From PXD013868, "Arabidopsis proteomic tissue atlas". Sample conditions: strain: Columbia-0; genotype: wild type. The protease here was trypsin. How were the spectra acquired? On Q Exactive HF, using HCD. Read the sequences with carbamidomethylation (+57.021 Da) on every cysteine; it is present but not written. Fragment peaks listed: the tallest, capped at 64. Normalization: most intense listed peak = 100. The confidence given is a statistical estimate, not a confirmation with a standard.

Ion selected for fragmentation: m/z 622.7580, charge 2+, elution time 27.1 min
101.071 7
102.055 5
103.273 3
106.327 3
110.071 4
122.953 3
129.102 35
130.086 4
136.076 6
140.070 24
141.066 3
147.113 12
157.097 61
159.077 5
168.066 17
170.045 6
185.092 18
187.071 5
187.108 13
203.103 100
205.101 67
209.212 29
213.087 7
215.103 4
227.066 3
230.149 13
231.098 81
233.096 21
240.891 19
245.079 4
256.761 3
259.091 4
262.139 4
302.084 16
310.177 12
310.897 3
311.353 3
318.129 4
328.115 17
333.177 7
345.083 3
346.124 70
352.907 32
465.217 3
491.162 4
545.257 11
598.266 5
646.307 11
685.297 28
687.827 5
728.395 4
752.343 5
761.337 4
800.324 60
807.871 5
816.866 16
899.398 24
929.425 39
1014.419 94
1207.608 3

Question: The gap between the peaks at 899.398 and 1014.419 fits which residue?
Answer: The two peaks differ by 115.021; this matches aspartate (D), residue mass 115.027.

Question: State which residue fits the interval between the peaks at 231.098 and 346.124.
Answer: The peaks are 115.026 apart, matching aspartate (D) with residue mass 115.027.

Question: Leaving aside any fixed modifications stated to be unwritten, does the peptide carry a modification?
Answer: No modification to report.

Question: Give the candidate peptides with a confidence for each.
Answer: TEDVDSCQYK (prob. 99%)

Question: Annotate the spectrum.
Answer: 147.113 y1, 310.177 y2, 598.266 y4, 685.297 y5, 800.324 y6, 899.398 y7, 1014.419 y8, 231.098 b2, 346.124 b3, 129.102 y1-H2O, 130.086 y1-NH3, 213.087 b2-H2O, 328.115 b3-H2O, 203.103 a2, 318.129 a3, 187.108 int DV-CO, 215.103 int DV, 101.071 imm Q, 102.055 imm E, 136.076 imm Y

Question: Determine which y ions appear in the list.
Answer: y1, y2, y4, y5, y6, y7 and y8.

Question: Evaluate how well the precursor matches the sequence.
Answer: The theoretical value, m/z 622.7586, yields a relative error of -1.0 ppm.

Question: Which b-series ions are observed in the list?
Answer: b2 and b3.

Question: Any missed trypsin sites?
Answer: None present.